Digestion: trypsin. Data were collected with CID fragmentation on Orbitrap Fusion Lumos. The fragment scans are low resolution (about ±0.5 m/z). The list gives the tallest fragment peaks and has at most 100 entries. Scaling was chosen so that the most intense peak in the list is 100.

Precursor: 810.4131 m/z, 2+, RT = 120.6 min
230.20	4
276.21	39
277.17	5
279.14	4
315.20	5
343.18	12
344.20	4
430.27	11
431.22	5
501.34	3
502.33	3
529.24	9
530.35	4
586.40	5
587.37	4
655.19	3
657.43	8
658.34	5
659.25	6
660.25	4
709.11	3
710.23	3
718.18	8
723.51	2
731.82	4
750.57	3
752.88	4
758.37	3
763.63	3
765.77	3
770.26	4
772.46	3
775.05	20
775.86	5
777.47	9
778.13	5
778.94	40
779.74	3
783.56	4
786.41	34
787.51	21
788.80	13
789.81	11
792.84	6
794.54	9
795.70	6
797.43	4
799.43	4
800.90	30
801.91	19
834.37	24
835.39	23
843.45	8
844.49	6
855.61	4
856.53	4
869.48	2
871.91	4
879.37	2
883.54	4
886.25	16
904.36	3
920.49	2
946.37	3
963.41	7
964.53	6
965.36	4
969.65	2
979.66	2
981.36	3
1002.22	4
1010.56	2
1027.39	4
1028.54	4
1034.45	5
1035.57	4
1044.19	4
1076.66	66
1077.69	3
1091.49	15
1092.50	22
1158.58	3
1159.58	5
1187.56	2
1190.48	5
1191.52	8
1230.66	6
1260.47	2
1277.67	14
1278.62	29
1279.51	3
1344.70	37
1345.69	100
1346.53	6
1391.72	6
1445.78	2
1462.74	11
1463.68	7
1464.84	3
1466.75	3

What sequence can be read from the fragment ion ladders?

The precursor at m/z 810.4131 with charge 2+ has a neutral mass of 1618.812 Da.

y series, C-terminal residue first, counted from water plus a proton (19.018):
y2 276.21: +257.19 = tentatively A + W, or C(+57.02) + P, or E + Q, or R + T, order unknown
y? 777.47: +501.26 = a gap that this step does not resolve
y? 834.37: +56.90 = G
y? 963.41: +129.04 = E
y? 1034.45: +71.04 = A
y? 1091.49: +57.04 = G
y? 1190.48: +98.99 = V
y? 1277.67: +87.19 = S
End of the y ladder to MH+: 342.15 = L/I with the terminal +229.16

b fragments, read from the N-terminus, starting with one proton (1.007):
b1 343.18: +342.17 = L/I with the terminal +229.16
b2 430.27: +87.09 = S
b3 529.24: +98.97 = V
b4 586.40: +57.16 = G
b5 657.43: +71.03 = A
b6 786.41: +128.98 = E
b7 843.45: +57.04 = G
b? 1158.58: +315.13 = tentatively E + W, order unknown
b? 1344.70: +186.12 = tentatively W, or A + D, or E + G, or S + V, order unknown
b? 1445.78: +101.08 = T
Delta mass, final b ion to full peptide (MH+ minus water): 156.03 = R

What the steps support is [TMT6plex]-LSVGAEG[315.13][186.12]TR; they leave the rest open. L is written for L/I.

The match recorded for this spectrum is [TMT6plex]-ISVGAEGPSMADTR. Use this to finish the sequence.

PSM accounts for the 315.13 gap (calc. 315.125).
AD accounts for the 186.12 gap (calc. 186.064).
Its calculated mass is 1618.819 Da, and the precursor gives 1618.812.

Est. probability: 0.99
Fragment ions: 276.21 y2+, 315.20 a1+, 343.18 b1+, 430.27 b2+, 501.34 a3+, 529.24 b3+, 586.40 b4+, 657.43 b5+, 758.37 a6+, 777.47 y7+, 786.41 b6+, 787.51 b6+ iso1, 834.37 y8+, 843.45 b7+, 844.49 b7+ iso1, 946.37 y9-NH3+, 963.41 y9+, 1034.45 y10+, 1035.57 y10+ iso1, 1091.49 y11+, 1158.58 b10+, 1190.48 y12+, 1277.67 y13+, 1344.70 b12+, 1445.78 b13+